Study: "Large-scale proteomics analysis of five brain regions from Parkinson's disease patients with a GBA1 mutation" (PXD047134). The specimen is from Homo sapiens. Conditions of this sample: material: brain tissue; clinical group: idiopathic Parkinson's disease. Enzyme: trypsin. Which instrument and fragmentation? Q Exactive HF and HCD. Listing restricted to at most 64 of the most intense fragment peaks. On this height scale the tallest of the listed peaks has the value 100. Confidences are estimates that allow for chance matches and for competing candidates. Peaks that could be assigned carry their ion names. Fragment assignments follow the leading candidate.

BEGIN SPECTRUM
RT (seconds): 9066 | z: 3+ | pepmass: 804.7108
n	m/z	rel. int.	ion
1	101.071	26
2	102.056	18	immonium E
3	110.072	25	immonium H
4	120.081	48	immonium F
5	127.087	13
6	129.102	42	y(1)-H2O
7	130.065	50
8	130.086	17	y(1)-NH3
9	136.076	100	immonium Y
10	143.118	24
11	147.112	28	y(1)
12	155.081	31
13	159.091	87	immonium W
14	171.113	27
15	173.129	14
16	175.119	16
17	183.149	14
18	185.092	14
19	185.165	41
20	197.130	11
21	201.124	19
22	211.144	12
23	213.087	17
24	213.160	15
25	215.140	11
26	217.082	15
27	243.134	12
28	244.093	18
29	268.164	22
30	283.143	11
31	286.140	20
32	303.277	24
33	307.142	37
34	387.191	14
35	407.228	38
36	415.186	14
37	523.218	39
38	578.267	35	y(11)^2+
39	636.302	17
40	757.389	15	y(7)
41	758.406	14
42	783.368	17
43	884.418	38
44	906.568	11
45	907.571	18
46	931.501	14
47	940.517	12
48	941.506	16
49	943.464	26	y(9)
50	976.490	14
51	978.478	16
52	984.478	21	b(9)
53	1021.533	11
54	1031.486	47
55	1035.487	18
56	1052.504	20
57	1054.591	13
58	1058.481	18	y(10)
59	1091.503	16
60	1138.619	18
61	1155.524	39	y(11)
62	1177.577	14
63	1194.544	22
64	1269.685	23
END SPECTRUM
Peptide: TSVSVHLMEWSPDGEYFATAGK, 90%
Error: +0.1 ppm; Bond coverage: 6 of 21; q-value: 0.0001; From protein: DmX-like protein 2 (DMXL2, Q8TDJ6); Position in protein: 168-189; Neutral mass: 2411.111 Da; Residues the ladder does not order: T1-E9, W10-S11, G14-E15, Y16-G21